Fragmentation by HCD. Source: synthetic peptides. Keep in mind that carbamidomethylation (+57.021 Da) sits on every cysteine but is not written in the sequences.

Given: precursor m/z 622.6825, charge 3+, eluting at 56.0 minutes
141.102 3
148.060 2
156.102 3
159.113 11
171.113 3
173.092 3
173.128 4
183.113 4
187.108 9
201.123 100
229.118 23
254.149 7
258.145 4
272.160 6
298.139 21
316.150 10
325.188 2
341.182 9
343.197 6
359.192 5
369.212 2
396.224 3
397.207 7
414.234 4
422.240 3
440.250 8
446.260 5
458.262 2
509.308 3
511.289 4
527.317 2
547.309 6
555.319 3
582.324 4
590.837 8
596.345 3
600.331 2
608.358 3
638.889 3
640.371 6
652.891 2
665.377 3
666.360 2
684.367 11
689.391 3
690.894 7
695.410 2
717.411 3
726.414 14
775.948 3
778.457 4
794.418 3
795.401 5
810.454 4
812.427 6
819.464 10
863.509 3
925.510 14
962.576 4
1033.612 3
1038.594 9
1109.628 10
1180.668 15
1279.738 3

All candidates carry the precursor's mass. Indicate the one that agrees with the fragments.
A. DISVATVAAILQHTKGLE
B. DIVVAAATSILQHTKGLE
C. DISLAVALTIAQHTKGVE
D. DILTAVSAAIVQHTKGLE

A (DISVATVAAILQHTKGLE). The number of matched b and y ions is 19 for A, 10 for B, 6 for C and 7 for D.

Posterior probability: 99%
Peaks accounted for: a2 at 201.12, b2 at 229.12, b3-H2O at 298.14, y11 at 1180.67, y14²⁺ at 726.41, y8 at 925.51, y6 at 684.37, internal SV-CO at 159.11, y10 at 1109.63, y16²⁺ at 819.46, b3 at 316.15, y9 at 1038.59, internal SV at 187.11, y11²⁺ at 590.84, b4-H2O at 397.21, internal VAT-H2O at 254.15, y13²⁺ at 690.89, internal ATVA at 343.20, internal VAT at 272.16, y7 at 812.43, y12²⁺ at 640.37, y5 at 547.31, y4 at 446.26, internal SVAT at 359.19, y7-NH3 at 795.40, internal SVA at 258.15, y16-H2O²⁺ at 810.45, y11-NH3²⁺ at 582.32, y9-NH3²⁺ at 511.29, y14-H2O²⁺ at 717.41, y10²⁺ at 555.32, y15²⁺ at 775.95, y7-H2O at 794.42, y12 at 1279.74, internal AT at 173.09, internal VA at 171.11, y1 at 148.06, y6-H2O at 666.36